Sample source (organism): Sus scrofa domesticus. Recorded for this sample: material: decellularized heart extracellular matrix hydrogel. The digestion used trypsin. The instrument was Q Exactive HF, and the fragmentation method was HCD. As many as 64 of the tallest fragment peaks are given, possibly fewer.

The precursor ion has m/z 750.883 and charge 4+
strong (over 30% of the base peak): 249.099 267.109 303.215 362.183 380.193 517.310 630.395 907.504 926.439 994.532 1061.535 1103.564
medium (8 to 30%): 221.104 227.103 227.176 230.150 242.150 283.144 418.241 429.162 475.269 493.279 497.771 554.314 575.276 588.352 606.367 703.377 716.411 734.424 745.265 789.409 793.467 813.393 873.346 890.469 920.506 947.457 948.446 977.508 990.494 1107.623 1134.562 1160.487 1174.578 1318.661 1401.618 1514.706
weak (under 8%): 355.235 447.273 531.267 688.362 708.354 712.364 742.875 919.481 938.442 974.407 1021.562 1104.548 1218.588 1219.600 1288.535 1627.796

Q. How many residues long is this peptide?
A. A total of 26 residues.

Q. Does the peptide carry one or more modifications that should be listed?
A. No.

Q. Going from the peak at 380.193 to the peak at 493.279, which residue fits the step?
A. The two peaks differ by 113.086; this matches leucine or isoleucine (L/I), residue mass 113.084.

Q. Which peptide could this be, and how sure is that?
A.
1. EHIIIQWTKPESDGGSDISNYLVDKR (confidence 99%)

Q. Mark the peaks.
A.
227.103 → internal PE
227.176 → internal II
230.150 → internal TK
242.150 → internal IQ
249.099 → b2-H2O
267.109 → b2
303.215 → y2
355.235 → internal IIQ
362.183 → b3-H2O
380.193 → b3
418.241 → y3
429.162 → internal PESD
475.269 → b4-H2O
493.279 → b4
497.771 → y8 2+
517.310 → y4
554.314 → y9 2+
588.352 → b5-H2O
606.367 → b5
630.395 → y5
712.364 → y13 2+
716.411 → b6-H2O
734.424 → b6
789.409 → b13 2+
793.467 → y6
813.393 → y15 2+
890.469 → y7-NH3
907.504 → y7
920.506 → b7
926.439 → y17 2+
938.442 → b17-H2O 2+
947.457 → b17 2+
977.508 → y8-NH3
990.494 → y18 2+
994.532 → y8
1021.562 → b8
1104.548 → b20 2+
1107.623 → y9